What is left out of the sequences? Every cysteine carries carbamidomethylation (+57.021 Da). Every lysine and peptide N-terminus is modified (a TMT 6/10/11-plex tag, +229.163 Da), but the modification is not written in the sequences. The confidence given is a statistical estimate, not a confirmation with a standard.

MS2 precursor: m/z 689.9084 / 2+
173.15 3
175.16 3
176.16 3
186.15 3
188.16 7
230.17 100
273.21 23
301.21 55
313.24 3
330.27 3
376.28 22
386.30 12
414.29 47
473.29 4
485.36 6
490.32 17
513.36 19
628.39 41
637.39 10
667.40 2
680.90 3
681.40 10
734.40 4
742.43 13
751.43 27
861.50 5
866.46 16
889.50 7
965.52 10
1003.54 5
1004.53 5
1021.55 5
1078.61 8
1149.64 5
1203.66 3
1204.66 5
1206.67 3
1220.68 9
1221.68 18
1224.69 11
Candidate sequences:
- ALVDNFNK (very high, 99%)
Formula: C57[13C]8H105N13[15N]2O17 | Monoisotopic mass: 1377.8022 Da | Cleavages seen: 7 of 7 | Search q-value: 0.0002 | From protein: Protein disulfide isomerase Creld1 (Creld1, Q91XD7) | Protein positions: 51-58 | Taxon: Mus musculus | Measured neutral mass: 1377.802 Da | Residues the ladder does not order: none
Explained peaks:
230.17 → tag ion
301.21 → b1
414.29 → b2
628.39 → b4
751.43 → y4
273.21 → a1
376.28 → y1
513.36 → b3
490.32 → y2
866.46 → y5
742.43 → b5
386.30 → a2
965.52 → y6
681.40 → precursor-17(2+)
637.39 → y3
1078.61 → y7
889.50 → b6
485.36 → a3
861.50 → a6
1003.54 → b7
734.40 → y4-17
473.29 → y2-17
680.90 → precursor-18(2+)

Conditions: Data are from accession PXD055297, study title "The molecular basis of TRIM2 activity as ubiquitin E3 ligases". The study covers Homo sapiens and Mus musculus. Sample details: method: TMT isobaric labelling, high pH reversed-phase fractionation, nanoLC-MS/MS DDA; fraction: fraction 3. Protein digestion was performed with trypsin. Fragmentation was done with HCD.